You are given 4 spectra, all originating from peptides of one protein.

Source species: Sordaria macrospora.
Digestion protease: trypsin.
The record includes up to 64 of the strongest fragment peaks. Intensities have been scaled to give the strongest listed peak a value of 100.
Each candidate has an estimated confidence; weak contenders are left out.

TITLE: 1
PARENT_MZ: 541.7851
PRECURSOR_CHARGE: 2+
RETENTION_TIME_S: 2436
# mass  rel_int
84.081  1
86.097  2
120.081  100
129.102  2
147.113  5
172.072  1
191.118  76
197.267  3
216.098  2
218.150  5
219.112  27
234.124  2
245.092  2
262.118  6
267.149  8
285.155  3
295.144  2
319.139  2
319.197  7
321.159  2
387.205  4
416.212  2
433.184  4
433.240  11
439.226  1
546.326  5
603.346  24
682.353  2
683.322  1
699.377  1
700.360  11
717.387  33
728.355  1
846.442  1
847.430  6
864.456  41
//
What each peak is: 147.113 y1 +K, 218.150 y2 +A, 319.197 y3 +T, 433.240 y4 +N, 546.326 y5 +L, 603.346 y6 +G, 717.387 y7 +N, 864.456 y8 +F, 219.112 b2 +AF, 129.102 y1-H2O, 416.212 y4-NH3, 699.377 y7-H2O, 700.360 y7-NH3, 846.442 y8-H2O, 847.430 y8-NH3, 191.118 a2, 172.072 internal NG, 216.098 internal NT, 234.124 internal FN-CO, 262.118 internal FN, 267.149 internal FF-CO, 285.155 internal NGL, 295.144 internal FF, 319.139 internal FNG, 84.081 immonium K-NH3, 86.097 immonium L/I, 120.081 immonium F
Leading candidate: AFFNGLNTAK
P(correct): 99%

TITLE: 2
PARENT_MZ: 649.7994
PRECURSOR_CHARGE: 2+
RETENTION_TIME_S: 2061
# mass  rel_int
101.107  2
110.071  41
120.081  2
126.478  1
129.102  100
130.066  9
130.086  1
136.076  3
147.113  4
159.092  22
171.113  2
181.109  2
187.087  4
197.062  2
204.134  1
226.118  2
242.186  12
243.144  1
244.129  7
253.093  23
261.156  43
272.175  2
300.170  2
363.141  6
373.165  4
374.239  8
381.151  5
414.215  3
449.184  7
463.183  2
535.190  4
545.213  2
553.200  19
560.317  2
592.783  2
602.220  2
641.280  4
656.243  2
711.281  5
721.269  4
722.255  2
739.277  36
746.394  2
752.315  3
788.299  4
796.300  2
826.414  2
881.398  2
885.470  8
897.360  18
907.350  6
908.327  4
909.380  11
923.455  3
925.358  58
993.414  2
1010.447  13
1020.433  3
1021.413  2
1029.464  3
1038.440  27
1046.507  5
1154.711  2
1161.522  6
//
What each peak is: 261.156 y2 +KN, 374.239 y3 +I, 560.317 y4 +W, 746.394 y5 +W, 1046.507 y8 +QGD, 1161.522 y9 +D, 253.093 b2 +HD, 381.151 b3 +Q, 553.200 b5 +GD, 739.277 b6 +W, 925.358 b7 +W, 463.183 b7^2+, 1038.440 b8 +I, 243.144 y2-H2O, 244.129 y2-NH3, 363.141 b3-H2O, 535.190 b5-H2O, 721.269 b6-H2O, 722.255 b6-NH3, 907.350 b7-H2O, 908.327 b7-NH3, 1020.433 b8-H2O, 1021.413 b8-NH3, 711.281 a6, 897.360 a7, 1010.447 a8, 641.280 parent-NH3^2+, 242.186 internal IK, 272.175 internal WI-CO, 300.170 internal WI, 373.165 internal WW, 545.213 internal GDWW, 101.107 immonium K, 110.071 immonium H, 159.092 immonium W
Leading candidate: HDQGDWWIKN
P(correct): 99%

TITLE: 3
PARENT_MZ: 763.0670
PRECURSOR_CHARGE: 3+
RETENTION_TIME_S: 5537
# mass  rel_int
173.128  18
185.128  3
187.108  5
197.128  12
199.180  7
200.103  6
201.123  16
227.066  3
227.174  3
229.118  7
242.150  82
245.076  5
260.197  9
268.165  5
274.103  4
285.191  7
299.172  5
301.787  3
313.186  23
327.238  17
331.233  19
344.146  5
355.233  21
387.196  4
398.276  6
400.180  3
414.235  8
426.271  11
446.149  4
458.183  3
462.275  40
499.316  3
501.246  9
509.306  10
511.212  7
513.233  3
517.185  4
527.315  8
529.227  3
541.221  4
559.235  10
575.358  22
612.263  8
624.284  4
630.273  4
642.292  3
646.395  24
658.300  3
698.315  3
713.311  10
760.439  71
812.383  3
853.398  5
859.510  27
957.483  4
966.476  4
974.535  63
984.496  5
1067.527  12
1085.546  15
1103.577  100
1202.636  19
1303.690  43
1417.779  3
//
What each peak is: 260.197 y2 +IK, 331.233 y3 +A, 462.275 y4 +M, 575.358 y5 +I, 646.395 y6 +A, 760.439 y7 +N, 859.510 y8 +V, 974.535 y9 +D, 1103.577 y10 +E, 1202.636 y11 +V, 1303.690 y12 +T, 242.150 b3 +GAL, 355.233 b4 +I, 426.271 b5 +A, 527.315 b6 +T, 984.496 b11, 1085.546 b12 +T, 509.306 b6-H2O, 853.398 b10-H2O, 1067.527 b12-H2O, 327.238 a4, 398.276 a5, 173.128 internal TV-CO, 185.128 internal AL, 199.180 internal LI-CO, 201.123 internal TV, 227.066 internal ED-H2O, 227.174 internal LI, 229.118 internal VE, 245.076 internal ED, 274.103 internal TGD, 299.172 internal NAI, 344.146 internal VED, 400.180 internal DVNA
Leading candidate: GALIATGDN(+0.98)GITVEDVNAIMAIK
P(correct): 90%

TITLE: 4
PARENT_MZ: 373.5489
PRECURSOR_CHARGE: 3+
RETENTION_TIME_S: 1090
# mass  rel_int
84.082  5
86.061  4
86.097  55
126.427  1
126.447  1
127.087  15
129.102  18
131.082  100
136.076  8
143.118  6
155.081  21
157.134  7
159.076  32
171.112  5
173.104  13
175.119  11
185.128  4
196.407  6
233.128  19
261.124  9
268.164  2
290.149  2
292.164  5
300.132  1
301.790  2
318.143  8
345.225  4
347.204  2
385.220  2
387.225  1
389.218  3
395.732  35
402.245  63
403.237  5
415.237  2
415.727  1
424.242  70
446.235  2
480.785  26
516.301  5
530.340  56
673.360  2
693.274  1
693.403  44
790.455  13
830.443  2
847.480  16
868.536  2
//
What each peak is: 175.119 y1 +R, 345.225 y3 +GL, 402.245 y4 +G, 530.340 y5 +K, 693.403 y6 +Y, 347.204 y6^2+, 790.455 y7 +P, 395.732 y7^2+, 847.480 y8 +G, 424.242 y8^2+, 480.785 y9^2+ +L, 516.301 y10^2+ +A, 159.076 b2 +SA, 385.220 y4-NH3, 830.443 y8-NH3, 415.727 y8-NH3^2+, 131.082 a2, 127.087 internal GP-CO, 143.118 internal LG-CO, 155.081 internal GP, 157.134 internal AL-CO, 171.112 internal LG, 185.128 internal AL, 233.128 internal PY-CO, 261.124 internal PY, 268.164 internal LGP, 292.164 internal YK, 318.143 internal GPY, 389.218 internal PYK, 84.082 immonium K-NH3, 86.097 immonium L/I, 136.076 immonium Y
Leading candidate: SALGPYKGGLR
P(correct): 99%

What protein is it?
Glutamate dehydrogenase (SMACR_07546, A0A8S9A0U9).

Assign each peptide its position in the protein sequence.
SALGPYKGGLR (72-82), GALIATGDNGITVEDVNAIMAIK (253-275), AFFNGLNTAK (406-415), HDQGDWWIKN (445-454).

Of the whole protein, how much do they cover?
12%, that is 54 of 454 residues.